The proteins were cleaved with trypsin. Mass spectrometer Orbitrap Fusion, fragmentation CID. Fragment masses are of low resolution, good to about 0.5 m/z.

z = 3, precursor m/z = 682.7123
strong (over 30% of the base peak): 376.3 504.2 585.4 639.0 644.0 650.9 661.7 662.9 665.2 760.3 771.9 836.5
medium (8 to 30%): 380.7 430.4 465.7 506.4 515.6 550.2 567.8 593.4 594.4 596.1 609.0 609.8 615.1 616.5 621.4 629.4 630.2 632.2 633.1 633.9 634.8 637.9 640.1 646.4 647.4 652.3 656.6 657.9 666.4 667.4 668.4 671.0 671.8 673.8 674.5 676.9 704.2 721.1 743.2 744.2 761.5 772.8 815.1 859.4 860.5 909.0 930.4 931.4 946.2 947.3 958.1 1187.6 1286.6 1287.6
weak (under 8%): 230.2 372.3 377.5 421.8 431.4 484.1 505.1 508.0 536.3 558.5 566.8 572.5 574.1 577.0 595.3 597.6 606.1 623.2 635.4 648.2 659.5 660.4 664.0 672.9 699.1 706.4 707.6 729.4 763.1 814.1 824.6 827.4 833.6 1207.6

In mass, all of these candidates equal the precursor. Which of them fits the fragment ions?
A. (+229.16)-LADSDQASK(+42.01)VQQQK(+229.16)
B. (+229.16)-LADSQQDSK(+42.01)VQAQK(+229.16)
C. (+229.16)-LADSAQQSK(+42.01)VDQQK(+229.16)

The answer is A.

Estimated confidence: high
Ions assigned: 585.4 is b9-H2O^2 or y8-H2O^2, 644.0 is b10^2, 376.3 is y1, 504.2 is y2, 760.3 is y4, 771.9 is b12^2, 632.2 is y3, 594.4 is y8^2 or b9^2, 930.4 is b7, 859.4 is y5 or b6, 430.4 is y5^2 or b6^2, 931.4 is b7 isotope, 676.9 is precursor-H2O^3, 1187.6 is y8 or b9, 380.7 is y4^2, 1286.6 is b10, 465.7 is b7^2, 1287.6 is b10 isotope, 633.1 is y3 isotope, 505.1 is y2 isotope, 377.5 is y1 isotope